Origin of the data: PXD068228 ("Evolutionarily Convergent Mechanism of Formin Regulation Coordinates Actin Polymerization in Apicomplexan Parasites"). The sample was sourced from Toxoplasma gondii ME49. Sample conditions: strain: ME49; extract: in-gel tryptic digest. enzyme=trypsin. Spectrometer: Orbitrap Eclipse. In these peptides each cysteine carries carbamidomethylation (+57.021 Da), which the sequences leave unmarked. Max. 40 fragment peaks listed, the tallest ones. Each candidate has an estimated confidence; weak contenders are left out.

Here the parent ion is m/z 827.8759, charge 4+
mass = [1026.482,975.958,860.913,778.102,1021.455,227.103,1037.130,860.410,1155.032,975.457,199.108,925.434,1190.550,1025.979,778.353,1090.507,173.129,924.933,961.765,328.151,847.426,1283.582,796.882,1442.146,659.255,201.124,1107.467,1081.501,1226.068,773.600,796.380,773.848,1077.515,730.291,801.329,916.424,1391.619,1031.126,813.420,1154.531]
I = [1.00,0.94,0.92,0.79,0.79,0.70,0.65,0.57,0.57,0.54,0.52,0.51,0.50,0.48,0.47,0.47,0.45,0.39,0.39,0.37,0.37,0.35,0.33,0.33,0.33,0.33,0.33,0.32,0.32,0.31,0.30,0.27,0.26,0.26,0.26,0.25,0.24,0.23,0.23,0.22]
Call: VTPETSEDAAEQTTEGAGKEEATETAGREEGK (0.90)
Chemical formula: C132H214N38O61; Calculated mass: 3307.4812 Da; Precursor error: -2.0 ppm; Intensity explained: 53%; Cleavages seen: 9 of 31; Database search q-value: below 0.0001; Protein match: Long-chain fatty acid CoA ligase, putative (TGME49_243800, S8FA45); Position in protein: 207-238; Species: Toxoplasma gondii; Neutral mass: 3307.474 Da; Order not fixed by the main ion series: V1-T2, P3-A10, E11-Q12, G16-A17, G18-A22, T23-E24, T25-K32
Assigned peaks: {"y8": 847.426, "y10 +TE": 1077.515, "y15^2": 796.380, "y17^2 +GA": 860.410, "y18^2 +E": 924.933, "y19^2 +T": 975.457, "y20^2 +T": 1025.979, "y22^2 +EQ": 1154.531, "b2 +VT": 201.124, "y18-NH3^2": 916.424, "y21-NH3^2": 1081.501, "a2": 173.129, "int. TPE": 328.151, "int. PETSED": 659.255, "y15^2 isotope": 796.882, "y17^2 isotope": 860.913, "y18^2 isotope": 925.434, "y19^2 isotope": 975.958, "y20^2 isotope": 1026.482, "y22^2 isotope": 1155.032}